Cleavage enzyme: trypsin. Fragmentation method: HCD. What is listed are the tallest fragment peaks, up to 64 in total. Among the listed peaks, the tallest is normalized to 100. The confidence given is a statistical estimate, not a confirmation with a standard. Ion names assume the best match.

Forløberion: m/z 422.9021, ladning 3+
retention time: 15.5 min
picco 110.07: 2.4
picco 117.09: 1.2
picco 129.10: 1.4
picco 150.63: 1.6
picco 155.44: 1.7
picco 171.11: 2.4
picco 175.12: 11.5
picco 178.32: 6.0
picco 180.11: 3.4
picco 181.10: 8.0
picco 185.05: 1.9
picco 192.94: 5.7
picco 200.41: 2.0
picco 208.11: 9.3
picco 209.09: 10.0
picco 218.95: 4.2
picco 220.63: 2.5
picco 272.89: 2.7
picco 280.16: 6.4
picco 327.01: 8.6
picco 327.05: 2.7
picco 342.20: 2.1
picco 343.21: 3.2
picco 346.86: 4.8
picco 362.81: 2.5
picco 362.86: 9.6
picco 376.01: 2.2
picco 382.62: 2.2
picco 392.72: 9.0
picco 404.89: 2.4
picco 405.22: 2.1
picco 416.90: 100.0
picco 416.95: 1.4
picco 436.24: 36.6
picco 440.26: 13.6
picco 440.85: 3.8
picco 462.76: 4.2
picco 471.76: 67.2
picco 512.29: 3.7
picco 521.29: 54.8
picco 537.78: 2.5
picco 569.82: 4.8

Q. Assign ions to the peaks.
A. 175.12 = y1+ +R, 343.21 = y3+ +PA, 440.26 = y4+ +P, 220.63 = y4++, 342.20 = y6++ +SR, 392.72 = y7++ +T, 436.24 = y8++ +S, 471.76 = y9++ +A, 521.29 = y10++ +V, 569.82 = y11++ +P, 512.29 = y10-H2O++, 208.11 = b2-H2O+, 209.09 = b2-NH3+, 405.22 = b8-H2O++, 537.78 = b11-H2O++, 416.90 = precursor-H2O+++, 171.11 = int VA

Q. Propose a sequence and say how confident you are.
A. QPVASTSRPPAR - high, 99%

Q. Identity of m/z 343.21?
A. The signal at m/z 343.21 corresponds to y3+, namely the last 3 residues (PAR), charge 1+.